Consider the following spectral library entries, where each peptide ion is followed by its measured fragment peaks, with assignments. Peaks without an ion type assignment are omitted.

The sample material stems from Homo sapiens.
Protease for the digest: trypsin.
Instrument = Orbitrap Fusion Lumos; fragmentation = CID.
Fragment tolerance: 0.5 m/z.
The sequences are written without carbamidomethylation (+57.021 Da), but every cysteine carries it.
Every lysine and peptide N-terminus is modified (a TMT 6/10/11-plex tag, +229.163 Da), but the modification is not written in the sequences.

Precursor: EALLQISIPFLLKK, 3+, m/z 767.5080
	(376.19) 14 [y1]
	(430.11) 7 [b2]
	(480.29) 6 [y4^2]
	(483.81) 9 [b7-H2O^2]
	(543.19) 21 [b3]
	(544.24) 6 [b3 13C]
	(602.43) 100 [y6^2]
	(656.27) 20 [b4]
	(657.23) 6 [b4 13C]
	(702.28) 11 [y8^2]
	(733.42) 10 [y2]
	(784.34) 22 [b5]
	(785.31) 7 [b5 13C]
	(823.08) 12 [y10^2]
	(846.55) 11 [y3]
	(897.38) 10 [b6]
	(898.39) 4 [b6 13C]
	(959.59) 4 [y4]
	(963.18) 13 [b13^2]
	(966.39) 16 [b7-H2O]
	(984.40) 10 [b7]
	(985.35) 5 [b7 13C]
	(1079.47) 22 [b8-H2O]
	(1080.43) 9 [b8-H2O 13C]
	(1106.64) 4 [y5]
	(1203.61) 51 [y6]
	(1204.64) 32 [y6 13C]
Posterior probability: 0.99

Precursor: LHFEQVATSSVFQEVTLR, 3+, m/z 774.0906
	(343.24) 5 [b1]
	(389.15) 20 [y3]
	(488.25) 9 [y4]
	(492.31) 23 [b6^2]
	(527.85) 31 [b7^2]
	(578.32) 15 [b8^2]
	(612.91) 13 [b9-H2O^2]
	(617.29) 13 [y5]
	(621.81) 8 [b9^2]
	(627.28) 5 [b3]
	(656.45) 32 [b10-H2O^2]
	(705.97) 100 [b11-H2O^2]
	(714.89) 11 [b11^2]
	(738.37) 10 [b4-H2O]
	(745.36) 17 [y6]
	(746.33) 8 [y6 13C]
	(768.06) 7 [parent-H2O^3]
	(788.40) 6 [b12^2]
	(852.45) 13 [b13^2]
	(892.33) 49 [y7]
	(893.30) 23 [y7 13C]
	(917.02) 27 [b14^2]
	(966.60) 64 [b15^2]
	(991.35) 10 [y8]
	(992.44) 5 [y8 13C]
	(1017.12) 36 [b16^2]
	(1064.58) 9 [b17-H2O^2]
	(1073.54) 15 [b17^2]
	(1078.42) 9 [y9]
	(1079.34) 6 [y9 13C]
	(1165.49) 7 [y10]
	(1266.46) 6 [y11]
Posterior probability: 0.99

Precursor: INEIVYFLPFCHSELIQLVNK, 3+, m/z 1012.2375
	(376.23) 9 [y1]
	(490.30) 33 [y2]
	(586.23) 11 [b3]
	(589.29) 39 [y3]
	(699.34) 15 [b4]
	(702.40) 35 [y4]
	(705.49) 11 [y10^2]
	(785.14) 15 [y11^2]
	(798.44) 31 [b5]
	(799.36) 12 [b5 13C]
	(812.45) 8 [y5-H2O]
	(813.36) 17 [b11^2 or y5-NH3]
	(830.40) 62 [y5]
	(831.43) 19 [y5 13C]
	(882.07) 18 [b12^2]
	(907.58) 76 [y13^2]
	(925.53) 29 [b13^2 or y6-H2O]
	(943.48) 44 [y6]
	(961.42) 28 [b6]
	(962.42) 12 [b6 13C]
	(964.38) 14 [y14^2]
	(981.05) 18 [b14-H2O^2]
	(989.78) 22 [b14^2]
	(1046.66) 100 [b15^2]
	(1056.50) 21 [y7]
	(1057.49) 11 [y7 13C]
	(1103.17) 83 [b16^2]
	(1108.45) 43 [b7]
	(1109.52) 19 [b7 13C]
	(1119.21) 11 [y16^2]
	(1167.25) 81 [b17^2]
	(1185.57) 19 [y8]
	(1221.54) 82 [b8]
	(1222.53) 43 [b8 13C]
	(1223.71) 85 [b18^2]
	(1272.70) 48 [y9]
	(1273.61) 64 [b19^2]
	(1330.26) 21 [b20^2]
	(1346.81) 9 [y20^2]
	(1409.66) 12 [y10]
	(1410.64) 9 [y10 13C]
	(1465.69) 8 [b10]
	(1813.83) 11 [y13]
	(1814.80) 11 [y13 13C]
Posterior probability: 0.99

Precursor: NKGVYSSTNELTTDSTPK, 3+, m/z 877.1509
	(376.13) 10 [y1]
	(473.16) 67 [y2]
	(474.11) 12 [y2 13C]
	(661.31) 36 [y4]
	(662.25) 16 [y4 13C]
	(705.42) 19 [b9^2]
	(770.38) 59 [b10^2]
	(776.33) 21 [y5]
	(777.31) 13 [y5 13C]
	(817.44) 11 [b11-H2O^2]
	(826.38) 100 [b11^2]
	(829.39) 41 [a4]
	(859.33) 70 [y6-H2O]
	(860.32) 40 [y6-H2O 13C]
	(918.46) 13 [b13-H2O^2]
	(976.02) 12 [b14-H2O^2]
	(978.33) 39 [y7]
	(979.37) 19 [y7 13C]
	(985.00) 79 [b14^2]
	(1020.37) 12 [b5]
	(1028.50) 26 [b15^2]
	(1070.10) 50 [b16-H2O^2]
	(1079.00) 65 [b16^2]
	(1091.39) 11 [y8]
Posterior probability: 0.99